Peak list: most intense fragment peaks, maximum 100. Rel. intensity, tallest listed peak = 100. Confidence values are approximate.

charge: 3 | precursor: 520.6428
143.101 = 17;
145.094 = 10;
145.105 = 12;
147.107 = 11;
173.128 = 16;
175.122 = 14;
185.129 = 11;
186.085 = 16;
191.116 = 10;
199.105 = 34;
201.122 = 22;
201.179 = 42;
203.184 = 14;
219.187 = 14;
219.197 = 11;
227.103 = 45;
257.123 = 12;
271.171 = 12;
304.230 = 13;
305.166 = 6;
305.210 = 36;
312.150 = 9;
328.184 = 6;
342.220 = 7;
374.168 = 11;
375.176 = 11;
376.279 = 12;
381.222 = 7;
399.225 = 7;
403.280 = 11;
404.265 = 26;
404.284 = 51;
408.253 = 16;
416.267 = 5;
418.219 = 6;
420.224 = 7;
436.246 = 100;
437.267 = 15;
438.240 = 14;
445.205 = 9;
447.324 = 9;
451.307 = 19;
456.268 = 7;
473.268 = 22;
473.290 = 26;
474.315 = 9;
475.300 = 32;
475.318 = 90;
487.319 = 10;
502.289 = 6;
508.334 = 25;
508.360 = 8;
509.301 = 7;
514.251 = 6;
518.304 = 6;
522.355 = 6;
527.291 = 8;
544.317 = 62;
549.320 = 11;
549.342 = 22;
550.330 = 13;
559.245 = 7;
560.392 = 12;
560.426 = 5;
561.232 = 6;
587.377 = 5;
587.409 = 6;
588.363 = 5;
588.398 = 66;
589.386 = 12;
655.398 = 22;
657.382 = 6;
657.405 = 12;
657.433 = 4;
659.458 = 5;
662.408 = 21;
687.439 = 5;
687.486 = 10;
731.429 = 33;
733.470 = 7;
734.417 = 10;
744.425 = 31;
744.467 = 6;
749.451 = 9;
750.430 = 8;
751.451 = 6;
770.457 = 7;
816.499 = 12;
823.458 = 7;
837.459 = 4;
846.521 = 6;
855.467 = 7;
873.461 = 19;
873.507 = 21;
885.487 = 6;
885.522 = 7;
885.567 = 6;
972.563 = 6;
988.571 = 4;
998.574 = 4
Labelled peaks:
- y(1), 175.122
- y(3), 416.267
- y(4), 473.290
- y(5), 544.317
- y(6), 657.405
- y(7), 744.425
- y(9), 972.563
- b(1), 404.284
- b(2), 475.318
- b(3), 588.398
- b(5), 816.499
- y(2)-NH3, 271.171
- y(5)-NH3, 527.291
- y(8)-H2O, 855.467
- b(6)-H2O, 885.522
- a(1), 376.279
- a(2), 447.324
- int AGQ, 257.123
- tag ion, 305.210
First choice: [+304.2054]-VALVESLAGQIR
Reliability: secure, 99%
Modifications: an iTRAQ 8-plex tag on the N-terminus | Molecular formula: C62[13C]7H122N19[15N]O20 | Calculated monoisotopic mass: 1558.9349 Da | Intensity explained: 31% | Bonds covered: 9 of 11 | Order not shown by the fragments: V4-E5, Q10-I11

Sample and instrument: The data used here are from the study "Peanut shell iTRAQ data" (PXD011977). The specimen is from Arachis hypogaea. Experimental condition: run type: fraction series; material: shell; extract: high-pH reversed-phase peptide fraction; itraq channels: mixed treatment conditions. Proteolysis was carried out with trypsin. What were the spectra measured on? TripleTOF 5600.